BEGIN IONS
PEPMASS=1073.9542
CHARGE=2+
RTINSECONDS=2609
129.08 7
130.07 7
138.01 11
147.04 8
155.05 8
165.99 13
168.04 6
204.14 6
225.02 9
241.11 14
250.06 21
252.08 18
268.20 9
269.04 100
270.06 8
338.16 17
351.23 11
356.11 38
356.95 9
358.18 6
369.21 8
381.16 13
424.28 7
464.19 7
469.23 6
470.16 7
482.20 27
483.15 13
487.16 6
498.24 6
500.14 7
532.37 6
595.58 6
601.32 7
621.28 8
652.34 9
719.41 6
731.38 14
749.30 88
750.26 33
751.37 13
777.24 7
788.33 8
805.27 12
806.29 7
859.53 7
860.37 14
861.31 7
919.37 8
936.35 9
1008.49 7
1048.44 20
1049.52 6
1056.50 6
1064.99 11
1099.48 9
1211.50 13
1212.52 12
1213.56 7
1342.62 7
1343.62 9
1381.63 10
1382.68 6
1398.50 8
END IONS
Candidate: MHSMNGFMYGNQPGLTMCK
Match probability: 99%
Also possible: none close
Mods: none; Formula: C90H139N25O26S5; Precursor error: +0.6 ppm; Share of listed intensity explained: 74%; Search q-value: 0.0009; Organism: Homo sapiens; Precursor neutral mass: 2145.894 Da; Residues whose order the peaks leave open: G6-F7, G10-Q12, G14-L15
Fragment matches:
- y1-H2O, 129.08
- y1-NH3, 130.07
- y1, 147.04
- a2, 241.11
- y2, 250.06
- b2-NH3, 252.08
- b2, 269.04
- b3-H2O, 338.16
- b3, 356.11
- b3 iso1, 356.95
- y3, 381.16
- y4-H2O, 464.19
- b4-H2O, 469.23
- b4-NH3, 470.16
- y4, 482.20
- b4, 487.16
- b5, 601.32
- y6, 652.34
- y7-H2O, 731.38
- y7, 749.30
- y7 iso1, 750.26
- a7, 777.24
- b7-NH3, 788.33
- b7, 805.27
- b7 iso1, 806.29
- y8-NH3, 860.37
- y8-NH3 iso1, 861.31
- b8-NH3, 919.37
- b8, 936.35
- y18(2+), 1008.49
- y10, 1048.44
- y10 iso1, 1049.52
- parent-H2O(2+), 1064.99
- b9, 1099.48
- y11, 1211.50
- y11 iso1, 1212.52
- y12, 1342.62
- b12, 1398.50

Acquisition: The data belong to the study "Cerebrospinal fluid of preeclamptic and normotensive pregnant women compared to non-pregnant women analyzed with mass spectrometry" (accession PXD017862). The sample was sourced from Homo sapiens. The study asks whether pregnancy-related proteins in cerebrospinal fluid are associated with preeclampsia. CSF collected at spinal anesthesia from preeclamptic women, normotensive pregnant women and non-pregnant women was compared by label-free proteomics. Sample conditions: material: cerebrospinal fluid; clinical group: non-pregnant. Proteins were cut into peptides with trypsin. How were the spectra acquired? On Orbitrap Fusion Lumos, using HCD. Fragments were measured at unit resolution, so match them within 0.5 m/z.